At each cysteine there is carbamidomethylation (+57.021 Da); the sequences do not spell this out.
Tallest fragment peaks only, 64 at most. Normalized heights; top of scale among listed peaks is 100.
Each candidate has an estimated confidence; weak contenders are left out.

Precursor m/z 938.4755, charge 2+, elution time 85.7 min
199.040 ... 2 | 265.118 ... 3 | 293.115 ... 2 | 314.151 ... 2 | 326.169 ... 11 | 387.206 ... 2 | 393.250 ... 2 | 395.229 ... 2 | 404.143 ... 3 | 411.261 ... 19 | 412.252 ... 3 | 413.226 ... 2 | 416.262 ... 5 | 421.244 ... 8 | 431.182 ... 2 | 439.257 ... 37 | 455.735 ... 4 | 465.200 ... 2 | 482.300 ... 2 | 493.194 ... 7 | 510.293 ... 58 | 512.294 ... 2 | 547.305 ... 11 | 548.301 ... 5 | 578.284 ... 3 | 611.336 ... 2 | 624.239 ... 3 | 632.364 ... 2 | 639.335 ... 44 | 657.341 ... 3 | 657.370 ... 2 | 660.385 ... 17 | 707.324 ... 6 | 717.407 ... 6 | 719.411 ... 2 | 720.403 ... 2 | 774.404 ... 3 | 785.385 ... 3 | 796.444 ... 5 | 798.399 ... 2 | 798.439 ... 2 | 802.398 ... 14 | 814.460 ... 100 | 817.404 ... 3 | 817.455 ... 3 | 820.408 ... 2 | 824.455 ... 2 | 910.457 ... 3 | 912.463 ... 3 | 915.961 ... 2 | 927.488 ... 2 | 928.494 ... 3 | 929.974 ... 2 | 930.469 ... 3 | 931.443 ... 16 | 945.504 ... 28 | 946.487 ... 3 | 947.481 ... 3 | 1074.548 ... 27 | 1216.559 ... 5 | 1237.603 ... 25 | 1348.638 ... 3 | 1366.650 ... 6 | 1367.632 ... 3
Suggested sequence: [Glu->pyro-Glu]-EITLAEYEMPGLMQLR
Confidence in the match: 75%
Measured neutral mass: 1874.936 Da
Annotation: 814.460 -> y7, 510.293 -> b5, 639.335 -> b6, 439.257 -> b4, 945.504 -> y8, 1074.548 -> y9, 1237.603 -> y10, 411.261 -> a4, 660.385 -> y5, 931.443 -> b8, 802.398 -> b7, 547.305 -> y4, 326.169 -> b3, 421.244 -> b4-H2O, 493.194 -> internal AEYE, 1366.650 -> y11, 717.407 -> y6, 1216.559 -> b11, 416.262 -> y3, 265.118 -> internal EY-CO, 1348.638 -> y11-H2O, 774.404 -> a7, 817.404 -> y14-H2O++, 293.115 -> internal EY, 482.300 -> a5

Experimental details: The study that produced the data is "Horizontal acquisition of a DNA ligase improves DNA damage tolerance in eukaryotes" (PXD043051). Organism of origin: Adineta vaga. Sample details: material: whole animal soluble protein extract. Peptides were generated by digestion with trypsin. Mass spectrometer: timsTOF Pro.